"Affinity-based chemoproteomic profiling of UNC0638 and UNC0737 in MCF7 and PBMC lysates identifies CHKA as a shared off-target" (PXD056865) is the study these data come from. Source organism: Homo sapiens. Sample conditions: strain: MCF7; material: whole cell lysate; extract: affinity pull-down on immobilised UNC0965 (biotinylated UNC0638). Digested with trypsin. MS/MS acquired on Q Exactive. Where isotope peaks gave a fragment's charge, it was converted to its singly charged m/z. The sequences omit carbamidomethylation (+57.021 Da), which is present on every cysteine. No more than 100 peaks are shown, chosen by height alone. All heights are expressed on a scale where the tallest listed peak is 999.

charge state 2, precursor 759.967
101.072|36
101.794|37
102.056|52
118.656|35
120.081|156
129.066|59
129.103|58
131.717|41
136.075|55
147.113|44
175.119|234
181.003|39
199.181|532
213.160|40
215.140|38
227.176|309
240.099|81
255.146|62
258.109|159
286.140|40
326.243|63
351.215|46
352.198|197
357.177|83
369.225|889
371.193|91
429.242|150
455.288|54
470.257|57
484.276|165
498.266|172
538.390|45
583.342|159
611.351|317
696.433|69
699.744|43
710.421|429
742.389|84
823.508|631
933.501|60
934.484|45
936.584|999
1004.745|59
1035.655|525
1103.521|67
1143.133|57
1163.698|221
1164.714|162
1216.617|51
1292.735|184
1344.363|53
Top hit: LLEQVLLVLEPPR (very strong)
Formula: C71H123N17O19
Calculated mass: 1517.9181 Da
Bonds covered: 10 of 12
Protein: Nucleolar protein 9 (NOP9, Q86U38)
Protein's organism: Homo sapiens
Precursor neutral mass: 1517.919 Da
Order not fixed by the main ion series: none
Peak labels:
- 101.072: Q immonium
- 102.056: E immonium
- 175.119: y1
- 199.181: a2
- 213.160: internal VL
- 227.176: b2
- 240.099: internal EQ-H2O
- 255.146: y2-NH3
- 258.109: internal EQ
- 326.243: internal VLL
- 351.215: y3-H2O
- 352.198: y3-NH3
- 357.177: internal EQV
- 369.225: y3
- 371.193: internal LEQ
- 455.288: internal LVLE
- 484.276: b4
- 498.266: y4
- 583.342: b5
- 611.351: y5
- 696.433: b6
- 710.421: y6
- 823.508: y7
- 936.584: y8
- 1035.655: y9
- 1163.698: y10
- 1292.735: y11